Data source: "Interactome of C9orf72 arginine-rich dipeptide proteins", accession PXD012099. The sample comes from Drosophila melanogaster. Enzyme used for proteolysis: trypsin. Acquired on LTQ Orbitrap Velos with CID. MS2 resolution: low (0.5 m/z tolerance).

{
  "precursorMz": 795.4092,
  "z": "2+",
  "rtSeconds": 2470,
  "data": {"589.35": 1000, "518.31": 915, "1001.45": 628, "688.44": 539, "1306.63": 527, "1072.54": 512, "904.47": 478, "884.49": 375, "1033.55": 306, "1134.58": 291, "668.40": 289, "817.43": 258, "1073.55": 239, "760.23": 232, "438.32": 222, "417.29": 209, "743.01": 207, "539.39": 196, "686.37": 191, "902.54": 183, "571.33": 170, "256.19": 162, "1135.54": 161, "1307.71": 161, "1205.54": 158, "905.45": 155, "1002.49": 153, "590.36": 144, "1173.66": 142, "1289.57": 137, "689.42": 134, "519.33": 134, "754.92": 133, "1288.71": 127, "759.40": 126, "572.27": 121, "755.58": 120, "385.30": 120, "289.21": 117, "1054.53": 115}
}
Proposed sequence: (cam)-LLTATESEVATQNR (prob. 0.75)
Precursor neutral mass: 1588.804 Da
Annotation: 256.19 [a2], 289.21 [y2], 385.30 [b3], 417.29 [y3], 438.32 [b4-H2O], 518.31 [y4], 519.33 [y4 iso1], 539.39 [b5-H2O], 571.33 [y5-H2O], 589.35 [y5], 590.36 [y5 iso1], 668.40 [b6-H2O], 686.37 [b6], 688.44 [y6], 689.42 [y6 iso1], 817.43 [y7], 884.49 [b8-H2O], 902.54 [b8], 904.47 [y8], 905.45 [y8 iso1], 1001.45 [b9], 1002.49 [b9 iso1], 1033.55 [y9], 1054.53 [b10-H2O], 1072.54 [b10], 1073.55 [b10 iso1], 1134.58 [y10], 1135.54 [y10 iso1], 1173.66 [b11], 1205.54 [y11], 1288.71 [y12-H2O], 1289.57 [y12-NH3], 1306.63 [y12], 1307.71 [y12 iso1]